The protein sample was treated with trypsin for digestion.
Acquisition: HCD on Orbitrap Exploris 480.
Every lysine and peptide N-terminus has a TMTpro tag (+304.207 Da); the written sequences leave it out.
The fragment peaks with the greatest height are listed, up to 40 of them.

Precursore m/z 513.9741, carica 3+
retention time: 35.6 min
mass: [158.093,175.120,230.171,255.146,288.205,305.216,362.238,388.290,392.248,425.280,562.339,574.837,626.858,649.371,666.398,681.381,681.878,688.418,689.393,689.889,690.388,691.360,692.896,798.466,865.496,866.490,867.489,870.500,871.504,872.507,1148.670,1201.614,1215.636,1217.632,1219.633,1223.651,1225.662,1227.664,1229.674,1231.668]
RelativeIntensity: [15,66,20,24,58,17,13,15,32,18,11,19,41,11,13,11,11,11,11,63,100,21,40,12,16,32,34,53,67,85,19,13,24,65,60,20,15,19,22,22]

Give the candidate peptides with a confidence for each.
  SPSDKELR (confidence 98%)

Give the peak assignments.
y1 +R (175.120), y2 +L (288.205), y4++ +KE (425.280), y7 +PSD (1148.670), y7++ (574.837), b1 +S (392.248), b4 +PSD (691.360), b5++ +K (562.339), b6++ +E (626.858), y1-NH3 (158.093), whole tag (305.216)

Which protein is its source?
[F-actin]-monooxygenase MICAL3 (Mical3, Q8CJ19), residues 1404 to 1411.

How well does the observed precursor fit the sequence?
The calculated m/z equals 513.9711; accordingly, the error equals +5.9 ppm.

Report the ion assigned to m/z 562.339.
The peak at m/z 562.339 is the ion b5++, which here means the first 5 residues (SPSDK), charge 2+.

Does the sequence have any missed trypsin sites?
n = 1; after K5.